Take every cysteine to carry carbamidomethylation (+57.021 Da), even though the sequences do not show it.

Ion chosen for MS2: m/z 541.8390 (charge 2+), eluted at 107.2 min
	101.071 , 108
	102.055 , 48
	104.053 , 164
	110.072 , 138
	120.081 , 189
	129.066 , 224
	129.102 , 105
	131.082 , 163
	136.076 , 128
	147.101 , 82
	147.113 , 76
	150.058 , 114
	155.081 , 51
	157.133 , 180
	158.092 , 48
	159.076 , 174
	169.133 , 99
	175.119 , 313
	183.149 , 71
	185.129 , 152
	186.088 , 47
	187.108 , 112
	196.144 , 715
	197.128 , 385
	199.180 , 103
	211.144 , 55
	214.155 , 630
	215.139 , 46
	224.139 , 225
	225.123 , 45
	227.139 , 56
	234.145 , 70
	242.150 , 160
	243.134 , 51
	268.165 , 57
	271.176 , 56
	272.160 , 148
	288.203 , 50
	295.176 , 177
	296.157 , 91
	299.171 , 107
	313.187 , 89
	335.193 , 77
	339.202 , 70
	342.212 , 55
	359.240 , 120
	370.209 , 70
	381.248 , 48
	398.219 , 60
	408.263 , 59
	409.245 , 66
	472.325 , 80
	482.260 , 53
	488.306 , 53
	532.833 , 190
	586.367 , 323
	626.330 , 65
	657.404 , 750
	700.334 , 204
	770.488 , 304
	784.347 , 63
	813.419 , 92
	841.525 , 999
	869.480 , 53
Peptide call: QIALANIALR
Conf.: 0.99
Could also be: none found
Mods: none
Share of listed intensity explained: 55%
Backbone bonds with an ion: 8 of 9
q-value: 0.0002
Observed mass: 1081.663 Da
Stretches of unproven order: Q1-I2
Matched peaks: 101.071 [a1]; 157.133 [internal-IA-CO]; 158.092 [y1-NH3]; 175.119 [y1]; 185.129 [internal-IA]; 186.088 [internal-AN]; 214.155 [a2]; 224.139 [b2-H2O]; 225.123 [b2-NH3]; 242.150 [b2]; 271.176 [y2-NH3]; 288.203 [y2]; 295.176 [b3-H2O]; 296.157 [b3-NH3]; 299.171 [internal-LAN]; 313.187 [b3]; 342.212 [y3-NH3]; 359.240 [y3]; 370.209 [internal-ALAN]; 408.263 [b4-H2O]; 409.245 [b4-NH3]; 472.325 [y4]; 532.833 [prec-H2O^2]; 586.367 [y5]; 657.404 [y6]; 770.488 [y7]; 841.525 [y8]
Likely also present: SALISMFTSK, 2+, precursor 542.79. Ions: 147.113 [y1]; 159.076 [b2]; 234.145 [y2]; 272.160 [b3]; 335.193 [y3]; 482.260 [y4]; 700.334 [y6]; 813.419 [y7]

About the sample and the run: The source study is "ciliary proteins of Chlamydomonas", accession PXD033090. Sample organism: Chlamydomonas reinhardtii. Sample details: strain: 21gr (CC-1690, mt+); genotype: wild type; material: cilia. Proteins were proteolysed with trypsin. Acquisition: HCD on Q Exactive HF.